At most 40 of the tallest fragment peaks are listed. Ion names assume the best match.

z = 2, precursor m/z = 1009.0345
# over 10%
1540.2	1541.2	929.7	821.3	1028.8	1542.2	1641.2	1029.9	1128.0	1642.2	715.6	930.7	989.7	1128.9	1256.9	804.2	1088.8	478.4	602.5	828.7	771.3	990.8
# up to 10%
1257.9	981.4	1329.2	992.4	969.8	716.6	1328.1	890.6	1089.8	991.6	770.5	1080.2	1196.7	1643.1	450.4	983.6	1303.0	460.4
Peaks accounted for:
  602.5 y5
  715.6 y6
  828.7 y7
  929.7 y8
  1028.8 y9
  1128.0 y10
  1256.9 y11
  1328.1 y12
  1540.2 y14
  770.5 y14^2
  1641.2 y15
  821.3 y15^2
  478.4 b5
  890.6 b9
  989.7 b10
  1088.8 b11
  1303.0 b13
  460.4 b5-H2O
  450.4 a5
  716.6 y6+i
  930.7 y8+i
  990.8 b10+i
  1029.9 y9+i
  1089.8 b11+i
  1128.9 y10+i
  1257.9 y11+i
  1541.2 y14+i
  1642.2 y15+i
Hits:
1. GYGVTPDAEVVTLLEQVAR (secure)
Calculated mass: 2016.0528 Da | Precursor error: +0.8 ppm | From protein: UspA domain-containing protein (SELMODRAFT_155902, D8RRV6)

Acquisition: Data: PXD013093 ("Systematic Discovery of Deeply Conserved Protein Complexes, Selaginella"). Derived from Selaginella moellendorffii. The sample: run type: fraction series; material: green tissue; extract: native protein extract, size exclusion chromatography; fraction: SEC fraction 04. Digestion protease: trypsin. Measured on Orbitrap Fusion Lumos. Fragments were measured at unit resolution, so match them within 0.5 m/z.